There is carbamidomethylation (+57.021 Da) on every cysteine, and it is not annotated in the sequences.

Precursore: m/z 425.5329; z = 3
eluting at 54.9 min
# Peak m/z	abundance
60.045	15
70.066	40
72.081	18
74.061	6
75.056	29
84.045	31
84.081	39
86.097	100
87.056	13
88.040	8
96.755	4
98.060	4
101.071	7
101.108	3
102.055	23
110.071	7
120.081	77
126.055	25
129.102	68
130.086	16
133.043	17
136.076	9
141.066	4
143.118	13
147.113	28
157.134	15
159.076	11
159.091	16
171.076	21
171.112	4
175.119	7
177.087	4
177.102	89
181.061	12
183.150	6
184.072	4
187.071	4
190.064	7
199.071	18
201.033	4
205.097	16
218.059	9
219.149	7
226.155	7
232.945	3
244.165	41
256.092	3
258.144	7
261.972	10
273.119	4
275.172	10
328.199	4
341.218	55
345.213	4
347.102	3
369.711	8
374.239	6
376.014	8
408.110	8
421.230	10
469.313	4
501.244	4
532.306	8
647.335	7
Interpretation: ESGCGEWKPPK
Reliability: 99%
Other possibilities: none
Modifications: only the fixed ones
Protein: Calnexin (TRIADDRAFT_50321, B3RYH9)
Residues: 285-295
Fragment ions: 60.05 [immonium S], 70.07 [immonium P], 74.06 [y1 2+], 84.05 [immonium E-H2O], 84.08 [immonium K-NH3], 101.11 [immonium K], 102.06 [a1], 129.10 [y1-H2O], 130.09 [y1-NH3], 133.04 [immonium C(cam)], 147.11 [y1], 159.09 [immonium W], 171.11 [y3 2+], 199.07 [b2-H2O], 226.16 [y2-H2O], 244.17 [y2], 256.09 [b3-H2O], 328.20 [y5 2+], 341.22 [y3], 347.10 [int(CGE)], 421.23 [y7 2+], 469.31 [y4], 501.24 [y8 2+]

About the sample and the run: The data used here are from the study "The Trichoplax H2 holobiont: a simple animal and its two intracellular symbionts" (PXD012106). The sample comes from Trichoplax sp. H2. Recorded for this sample: material: whole animals. Digest: trypsin. Instrument: Q Exactive; fragmentation: HCD.